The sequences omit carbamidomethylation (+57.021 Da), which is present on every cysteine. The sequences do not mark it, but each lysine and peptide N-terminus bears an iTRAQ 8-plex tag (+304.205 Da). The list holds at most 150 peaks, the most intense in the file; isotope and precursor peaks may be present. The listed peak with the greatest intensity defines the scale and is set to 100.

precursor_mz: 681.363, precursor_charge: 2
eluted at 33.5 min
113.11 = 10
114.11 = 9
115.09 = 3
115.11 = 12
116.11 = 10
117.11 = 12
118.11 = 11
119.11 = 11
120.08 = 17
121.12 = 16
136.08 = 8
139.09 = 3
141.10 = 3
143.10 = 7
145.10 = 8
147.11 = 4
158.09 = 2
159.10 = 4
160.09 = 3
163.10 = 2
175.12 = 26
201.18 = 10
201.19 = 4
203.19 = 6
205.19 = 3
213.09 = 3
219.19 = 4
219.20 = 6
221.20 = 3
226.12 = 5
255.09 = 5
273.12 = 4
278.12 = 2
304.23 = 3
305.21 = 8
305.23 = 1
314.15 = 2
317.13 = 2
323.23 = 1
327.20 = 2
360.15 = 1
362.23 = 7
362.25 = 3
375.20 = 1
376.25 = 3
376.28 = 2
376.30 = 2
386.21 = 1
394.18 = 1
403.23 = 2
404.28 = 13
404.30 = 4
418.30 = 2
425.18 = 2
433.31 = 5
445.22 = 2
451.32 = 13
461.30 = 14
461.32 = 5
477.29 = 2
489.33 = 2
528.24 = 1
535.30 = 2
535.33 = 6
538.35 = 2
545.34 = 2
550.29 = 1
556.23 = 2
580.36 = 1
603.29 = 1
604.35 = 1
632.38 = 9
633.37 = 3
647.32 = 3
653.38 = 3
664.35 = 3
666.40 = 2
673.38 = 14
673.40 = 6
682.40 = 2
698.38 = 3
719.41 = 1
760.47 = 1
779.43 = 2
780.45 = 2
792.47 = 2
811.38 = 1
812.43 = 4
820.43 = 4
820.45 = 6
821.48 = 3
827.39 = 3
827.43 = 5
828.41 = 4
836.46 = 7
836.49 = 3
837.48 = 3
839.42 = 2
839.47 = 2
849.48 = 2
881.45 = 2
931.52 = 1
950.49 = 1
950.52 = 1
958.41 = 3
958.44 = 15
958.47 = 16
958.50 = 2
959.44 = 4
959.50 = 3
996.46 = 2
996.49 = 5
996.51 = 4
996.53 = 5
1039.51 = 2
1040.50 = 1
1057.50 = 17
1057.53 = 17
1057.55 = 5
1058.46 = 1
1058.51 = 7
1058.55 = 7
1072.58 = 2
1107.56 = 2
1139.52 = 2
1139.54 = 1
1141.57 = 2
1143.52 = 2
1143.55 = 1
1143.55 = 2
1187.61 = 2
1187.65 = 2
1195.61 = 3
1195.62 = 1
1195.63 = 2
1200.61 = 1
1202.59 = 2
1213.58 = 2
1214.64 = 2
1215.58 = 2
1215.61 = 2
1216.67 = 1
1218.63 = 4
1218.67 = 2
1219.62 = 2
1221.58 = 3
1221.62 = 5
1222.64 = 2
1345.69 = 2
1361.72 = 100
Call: VMYNFLDR
Confidence in the match: 0.99
PTMs: only the fixed ones
Matched intensity: 41%
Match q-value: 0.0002
What each peak is:
- y1 +R, 175.12
- y3 +LD, 403.23
- y4 +F, 550.29
- y5 +N, 664.35
- y7 +MY, 958.44
- b1 +V, 404.28
- b2 +M, 535.33
- b3 +Y, 698.38
- b4 +N, 812.43
- b5 +F, 959.50
- b6 +L, 1072.58
- b7 +D, 1187.61
- y1-NH3, 158.09
- y2-NH3, 273.12
- y3-NH3, 386.21
- y5-NH3, 647.32
- a1, 376.28
- precursor, 1361.72
- Y immonium, 136.08
- tag ion, 305.21
- tag reporter, 113.11
- tag reporter, 114.11
- tag reporter, 115.11
- tag reporter, 116.11
- tag reporter, 117.11
- tag reporter, 118.11
- tag reporter, 119.11
- tag reporter, 121.12
- y7 isotope, 959.44

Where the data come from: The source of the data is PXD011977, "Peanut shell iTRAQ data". Organism(s): Arachis hypogaea. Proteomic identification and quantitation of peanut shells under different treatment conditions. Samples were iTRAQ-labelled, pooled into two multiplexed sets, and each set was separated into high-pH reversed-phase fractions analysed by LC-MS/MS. Sample details: run type: fraction series; material: shell; extract: high-pH reversed-phase peptide fraction; itraq channels: mixed treatment conditions. Proteolysis was carried out with trypsin. Mass spectrometer: TripleTOF 5600.